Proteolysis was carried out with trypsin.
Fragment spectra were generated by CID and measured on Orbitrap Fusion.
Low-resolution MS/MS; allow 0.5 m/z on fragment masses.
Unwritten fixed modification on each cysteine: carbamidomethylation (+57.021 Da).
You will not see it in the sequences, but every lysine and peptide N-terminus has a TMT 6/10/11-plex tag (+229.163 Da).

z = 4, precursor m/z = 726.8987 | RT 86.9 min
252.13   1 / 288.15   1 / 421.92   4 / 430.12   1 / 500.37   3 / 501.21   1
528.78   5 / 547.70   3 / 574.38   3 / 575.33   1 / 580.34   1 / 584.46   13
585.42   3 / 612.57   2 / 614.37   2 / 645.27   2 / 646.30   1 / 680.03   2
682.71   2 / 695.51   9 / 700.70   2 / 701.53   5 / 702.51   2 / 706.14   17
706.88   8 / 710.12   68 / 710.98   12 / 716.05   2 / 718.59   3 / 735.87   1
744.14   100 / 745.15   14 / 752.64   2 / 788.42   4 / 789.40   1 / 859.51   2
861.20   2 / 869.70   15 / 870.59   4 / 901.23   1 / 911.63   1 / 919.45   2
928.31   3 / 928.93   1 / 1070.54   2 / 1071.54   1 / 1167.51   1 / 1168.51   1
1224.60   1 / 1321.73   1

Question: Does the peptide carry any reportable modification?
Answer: No reportable modification.

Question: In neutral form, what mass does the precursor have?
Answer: Taking the proton mass 1.00728 off the m/z and then multiplying by 4 gives 2903.566 Da.

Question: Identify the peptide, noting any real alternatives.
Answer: GTPKPPGPPAQPPGPPNASSNPDLR 99%

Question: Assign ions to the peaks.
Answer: 421.92 = b_4^2; 500.37 = y_4; 547.70 = b_7^2; 584.46 = y_11^2; 680.03 = b_10^2; 710.12 = y_14^2; 744.14 = b_11^2; 788.42 = y_7; 789.40 = y_7+i; 869.70 = b_14^2; 1070.54 = y_10; 1071.54 = y_10+i; 1321.73 = y_13